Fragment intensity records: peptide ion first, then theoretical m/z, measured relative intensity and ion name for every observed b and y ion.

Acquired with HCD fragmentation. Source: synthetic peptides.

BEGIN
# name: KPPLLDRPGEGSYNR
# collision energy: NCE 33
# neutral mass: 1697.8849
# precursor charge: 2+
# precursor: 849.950
m/z	I(rel)	Ion
175.119	100	y1
226.155	16	b2
518.252	85	y9++
596.279	53	y5
664.403	98	b6
737.376	53	y13++
785.902	100	y14++
820.504	19	b7
879.396	99	y8
1035.497	85	y9
1103.621	40	b10
1473.745	21	y13
1524.781	32	b14
END

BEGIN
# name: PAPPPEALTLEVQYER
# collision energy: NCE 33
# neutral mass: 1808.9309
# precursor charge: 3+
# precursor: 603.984
m/z	I(rel)	Ion
169.097	29	b2
175.119	97	y1
266.150	10	b3
298.145	16	y4++
304.162	23	y2
363.203	15	b4
467.225	25	y3
589.298	26	b6
595.283	49	y4
660.335	51	b7
694.352	88	y5
823.394	100	y6
936.479	52	y7
1037.526	48	y8
END

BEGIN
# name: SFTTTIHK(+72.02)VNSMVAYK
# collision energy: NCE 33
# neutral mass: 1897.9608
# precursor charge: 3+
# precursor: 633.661
m/z	I(rel)	Ion
147.113	46	y1
235.108	71	b2
310.176	69	y2
336.155	16	b3
381.213	59	y3
437.203	2	b4
480.282	27	y4
611.322	10	y5
624.824	70	y10++
681.366	9	y11++
698.354	21	y6
731.890	22	y12++
782.414	35	y13++
812.397	54	y7
832.937	100	y14++
906.472	3	y15++
911.466	57	y8
1087.578	3	b9
1111.582	54	y9
1248.641	46	y10
1361.725	6	y11
1462.772	4	y12
1518.762	3	b13
END

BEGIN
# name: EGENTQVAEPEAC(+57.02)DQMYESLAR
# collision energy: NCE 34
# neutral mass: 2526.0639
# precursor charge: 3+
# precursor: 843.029
m/z	I(rel)	Ion
175.119	65	y1
246.156	16	y2
446.272	36	y4
575.315	41	y5
659.263	8	b6
738.378	100	y6
758.332	10	b7
785.337	39	y13++
869.419	49	y7
958.411	14	b9
997.477	47	y8
1055.464	9	b10
1112.504	55	y9
1272.535	35	y10
1343.572	34	y11
1472.615	13	y12
1569.667	16	y13
END

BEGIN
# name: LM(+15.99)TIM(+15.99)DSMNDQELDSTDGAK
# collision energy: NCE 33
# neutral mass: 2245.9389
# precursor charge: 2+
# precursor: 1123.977
m/z	I(rel)	Ion
147.113	33	y1
218.150	18	y2
261.127	100	b2
275.171	54	y3
362.174	78	b3
390.198	38	y4
491.246	25	y5
578.278	96	y6
693.305	53	y7
806.389	37	y8
935.432	36	y9
1063.490	22	y10
1178.517	28	y11
1292.560	24	y12
1510.633	27	y14
END

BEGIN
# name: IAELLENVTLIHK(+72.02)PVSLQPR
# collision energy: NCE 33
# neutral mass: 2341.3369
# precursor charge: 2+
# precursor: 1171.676
m/z	I(rel)	Ion
175.119	10	y1
185.128	21	b2
272.172	18	y2
314.171	52	b3
400.230	5	y3
427.255	35	b4
540.339	9	b5
600.346	11	y5
669.382	10	b6
730.933	5	y12++
783.425	5	b7
796.468	100	y7
837.489	7	y14++
882.493	13	b8
902.010	4	y15++
958.552	3	y16++
983.541	6	b9
996.584	37	y8
1096.625	4	b10
1133.643	90	y9
1246.727	41	y10
1346.768	9	b12
1359.811	22	y11
1460.858	53	y12
1546.884	10	b13
1559.927	13	y13
1673.970	16	y14
1803.012	16	y15
1916.096	6	y16
END

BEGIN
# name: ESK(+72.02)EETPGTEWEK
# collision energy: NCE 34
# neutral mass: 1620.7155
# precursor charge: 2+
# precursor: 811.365
m/z	I(rel)	Ion
147.113	26	y1
276.155	5	y2
417.198	14	b3
462.235	21	y3
591.277	9	y4
749.346	7	y6
846.399	100	y7
947.447	28	y8
1076.490	12	y9
1205.532	23	y10
END

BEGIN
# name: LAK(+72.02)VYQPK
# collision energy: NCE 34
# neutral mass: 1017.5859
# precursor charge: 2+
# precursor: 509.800
m/z	I(rel)	Ion
147.113	27	y1
185.128	19	b2
244.166	100	y2
372.224	12	y3
385.245	40	b3
417.740	12	y6++
453.258	3	y7++
484.313	5	b4
535.287	46	y4
634.356	66	y5
775.435	3	b6
834.472	52	y6
905.509	35	y7
END

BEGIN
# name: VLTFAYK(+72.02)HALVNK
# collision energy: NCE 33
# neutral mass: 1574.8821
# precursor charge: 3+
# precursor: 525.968
m/z	I(rel)	Ion
147.113	47	y1
213.160	86	b2
261.156	100	y2
314.207	15	b3
341.206	7	y6++
360.224	36	y3
441.264	21	y7++
473.308	27	y4
522.795	32	y8++
544.345	53	y5
558.314	72	y9++
631.848	48	y10++
681.404	85	y6
682.372	40	y11++
738.914	8	y12++
881.520	51	y7
1044.584	46	y8
1103.588	17	b9
1115.621	58	y9
1262.689	6	y10
END

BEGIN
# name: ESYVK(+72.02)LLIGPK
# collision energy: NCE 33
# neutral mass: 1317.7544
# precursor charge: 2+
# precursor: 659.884
m/z	I(rel)	Ion
147.113	100	y1
217.082	5	b2
244.166	9	y2
301.187	33	y3
380.145	6	b3
414.271	18	y4
420.781	3	y7++
470.315	4	y8++
527.355	18	y5
551.847	2	y9++
640.439	30	y6
840.555	53	y7
939.624	17	y8
1018.582	16	b8
1102.687	8	y9
END

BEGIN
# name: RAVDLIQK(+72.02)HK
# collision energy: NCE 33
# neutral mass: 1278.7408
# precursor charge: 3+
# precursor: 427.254
m/z	I(rel)	Ion
147.113	4	y1
221.624	1	b4++
228.146	2	b2
242.648	1	y3++
284.172	18	y2
306.677	1	y4++
327.214	5	b3
363.219	2	y5++
419.761	1	y6++
442.241	100	b4
484.288	11	y3
555.325	46	b5
612.346	13	y4
668.409	6	b6
725.430	5	y5
796.468	2	b7
838.515	1	y6
996.584	1	b8
END

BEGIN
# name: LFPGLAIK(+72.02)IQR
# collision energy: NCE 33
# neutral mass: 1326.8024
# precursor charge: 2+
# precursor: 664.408
m/z	I(rel)	Ion
175.119	16	y1
261.160	11	b2
303.178	11	y2
365.235	2	y5++
400.753	2	y6++
415.234	2	b4
416.262	20	y3
457.295	2	y7++
534.332	95	y9++
599.355	5	b6
607.866	3	y10++
616.378	54	y4
712.439	2	b7
729.462	60	y5
800.499	87	y6
913.583	31	y7
970.604	78	y8
1067.657	100	y9
END